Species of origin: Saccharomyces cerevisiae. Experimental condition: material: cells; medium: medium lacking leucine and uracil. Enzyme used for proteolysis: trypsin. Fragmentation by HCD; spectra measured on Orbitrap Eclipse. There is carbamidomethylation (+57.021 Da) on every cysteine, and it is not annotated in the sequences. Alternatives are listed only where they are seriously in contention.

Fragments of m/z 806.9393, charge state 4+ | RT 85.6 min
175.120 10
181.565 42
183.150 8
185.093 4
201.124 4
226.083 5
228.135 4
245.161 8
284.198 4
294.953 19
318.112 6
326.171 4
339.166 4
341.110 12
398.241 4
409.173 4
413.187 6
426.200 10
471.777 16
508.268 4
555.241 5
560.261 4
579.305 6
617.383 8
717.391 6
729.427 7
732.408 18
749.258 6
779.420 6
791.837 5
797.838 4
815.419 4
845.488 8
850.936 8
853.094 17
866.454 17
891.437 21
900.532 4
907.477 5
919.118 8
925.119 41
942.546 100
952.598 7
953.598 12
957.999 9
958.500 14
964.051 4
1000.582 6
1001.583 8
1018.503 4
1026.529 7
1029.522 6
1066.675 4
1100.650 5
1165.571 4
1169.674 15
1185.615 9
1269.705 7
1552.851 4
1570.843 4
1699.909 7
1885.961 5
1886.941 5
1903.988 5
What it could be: {"EMGLFANVRPVK(+42.01)SVEGEK(+42.01)GK(+42.01)PIDMVIVR": 0.35}
Peak annotations: 175.120 = y1; 617.383 = y5; 732.408 = y6; 845.488 = y7; 942.546 = y8; 471.777 = y8²⁺; 1169.674 = y10; 318.112 = b3; 1570.843 = b14; 1885.961 = b17; 413.187 = b4-H2O; 326.171 = internal PID; 398.241 = internal K(+42.01)GK(+42.01)